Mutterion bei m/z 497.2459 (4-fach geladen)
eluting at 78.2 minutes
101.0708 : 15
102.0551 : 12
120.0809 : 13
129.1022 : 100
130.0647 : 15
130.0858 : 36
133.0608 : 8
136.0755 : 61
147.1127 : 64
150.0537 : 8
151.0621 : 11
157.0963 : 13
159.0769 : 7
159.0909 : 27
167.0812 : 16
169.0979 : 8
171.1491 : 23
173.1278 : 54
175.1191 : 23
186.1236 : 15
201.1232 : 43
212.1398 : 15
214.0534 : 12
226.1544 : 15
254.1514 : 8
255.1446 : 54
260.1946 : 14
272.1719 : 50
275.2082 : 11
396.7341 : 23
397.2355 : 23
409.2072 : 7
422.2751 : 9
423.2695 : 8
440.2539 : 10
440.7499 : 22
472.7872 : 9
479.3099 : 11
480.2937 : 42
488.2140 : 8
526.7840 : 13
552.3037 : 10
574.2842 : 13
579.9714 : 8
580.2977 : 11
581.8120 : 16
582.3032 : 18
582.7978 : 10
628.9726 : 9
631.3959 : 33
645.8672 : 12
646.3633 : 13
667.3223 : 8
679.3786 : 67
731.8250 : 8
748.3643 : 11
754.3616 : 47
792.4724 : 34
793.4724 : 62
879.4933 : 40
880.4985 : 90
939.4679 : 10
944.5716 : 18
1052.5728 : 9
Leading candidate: TM[Oxidation]NKEWQLK[Carbamidomethyl]SDEYLK (confidence 0.50); TMNKEW[Oxidation]QLK[Carbamidomethyl]SDEYLK (confidence 0.35)
These differ only in where the modification sits.
Protein match: Cytochrome c oxidase subunit 5A, mitochondrial (COX5A, P00424)
Residues: 123-137
Taxon: Saccharomyces cerevisiae
Fragment assignments (top candidate): 147.11 is y1, 260.19 is y2, 552.30 is y4, 667.32 is y5, 754.36 is y6, 939.47 is y7, 1052.57 is y8, 526.78 is y8++, 748.36 is y11++, 579.97 is y13+++, 628.97 is y14+++, 129.10 is y1-H2O, 130.09 is y1-NH3, 581.81 is y9-H2O++, 582.30 is y9-NH3++, 101.07 is Q immonium, 102.06 is E immonium, 136.08 is Y immonium, 159.09 is W immonium

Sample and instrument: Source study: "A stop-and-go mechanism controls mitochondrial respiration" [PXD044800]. This sample is of Saccharomyces cerevisiae origin. Sample details: material: mitochondria. Digested with trypsin. Acquisition instrument: Orbitrap Exploris 480.